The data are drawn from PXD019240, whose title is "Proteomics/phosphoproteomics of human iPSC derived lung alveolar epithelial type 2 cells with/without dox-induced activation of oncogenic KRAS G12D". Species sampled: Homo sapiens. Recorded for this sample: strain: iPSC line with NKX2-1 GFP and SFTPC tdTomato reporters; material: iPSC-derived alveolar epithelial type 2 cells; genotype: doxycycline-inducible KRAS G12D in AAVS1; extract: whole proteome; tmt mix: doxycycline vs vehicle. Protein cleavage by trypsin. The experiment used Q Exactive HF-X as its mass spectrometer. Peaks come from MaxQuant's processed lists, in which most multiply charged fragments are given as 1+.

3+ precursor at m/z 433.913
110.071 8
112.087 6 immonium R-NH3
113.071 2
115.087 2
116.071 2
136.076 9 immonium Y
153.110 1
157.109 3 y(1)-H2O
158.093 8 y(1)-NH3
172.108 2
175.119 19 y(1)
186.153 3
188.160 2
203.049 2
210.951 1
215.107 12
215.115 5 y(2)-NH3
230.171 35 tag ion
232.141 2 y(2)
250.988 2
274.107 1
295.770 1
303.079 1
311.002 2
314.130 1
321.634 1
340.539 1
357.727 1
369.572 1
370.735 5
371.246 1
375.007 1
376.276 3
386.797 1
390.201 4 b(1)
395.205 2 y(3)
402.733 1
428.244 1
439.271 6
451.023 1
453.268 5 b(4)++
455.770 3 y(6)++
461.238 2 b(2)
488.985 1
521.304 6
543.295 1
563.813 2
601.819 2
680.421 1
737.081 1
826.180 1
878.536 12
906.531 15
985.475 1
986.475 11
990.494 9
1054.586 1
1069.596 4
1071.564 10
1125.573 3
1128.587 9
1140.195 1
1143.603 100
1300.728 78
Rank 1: [TMT6plex]-C[Carbamidomethyl]ASK[TMT6plex]YGR - fairly high, 90%
PTMs: a TMT 6/10/11-plex tag on the N-terminus, carbamidomethylation on C1 and a TMT 6/10/11-plex tag on K4; Molecular formula: C50[13C]8H96N14[15N]2O15S; Calculated mass: 1298.7171 Da; Share of listed intensity explained: 23%; Cleavages seen: 5 of 6; Neutral mass: 1298.717 Da; Residues whose order the peaks leave open: S3-K4